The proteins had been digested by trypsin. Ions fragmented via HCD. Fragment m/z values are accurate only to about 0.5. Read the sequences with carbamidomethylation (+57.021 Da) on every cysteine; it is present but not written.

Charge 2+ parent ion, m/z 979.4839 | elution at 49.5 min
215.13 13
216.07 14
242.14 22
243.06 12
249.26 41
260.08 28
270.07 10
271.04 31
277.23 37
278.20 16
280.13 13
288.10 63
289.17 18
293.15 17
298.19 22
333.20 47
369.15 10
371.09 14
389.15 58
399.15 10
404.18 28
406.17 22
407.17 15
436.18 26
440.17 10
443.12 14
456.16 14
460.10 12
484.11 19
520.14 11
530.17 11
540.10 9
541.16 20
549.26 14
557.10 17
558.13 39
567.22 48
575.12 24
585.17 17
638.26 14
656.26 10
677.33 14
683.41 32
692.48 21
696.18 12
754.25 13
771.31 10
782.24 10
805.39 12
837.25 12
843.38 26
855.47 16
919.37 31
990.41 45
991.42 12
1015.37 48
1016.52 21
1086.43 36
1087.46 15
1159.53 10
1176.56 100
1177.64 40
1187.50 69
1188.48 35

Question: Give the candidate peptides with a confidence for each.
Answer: LYEYNVWANQQIFNR
Assignment confidence: 0.99

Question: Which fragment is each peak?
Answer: 249.26 = a2; 271.04 = y2-18; 277.23 = b2; 406.17 = b3; 436.18 = y3; 541.16 = a4; 549.26 = y4; 677.33 = y5; 683.41 = b5; 754.25 = a6; 782.24 = b6; 805.39 = y6; 919.37 = y7; 990.41 = y8; 991.42 = y8 isotope; 1159.53 = y9-17; 1176.56 = y9; 1177.64 = y9 isotope

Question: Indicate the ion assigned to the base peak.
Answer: mz=1176.56; ion=y9; description=the last 9 residues (WANQQIFNR), charge 1+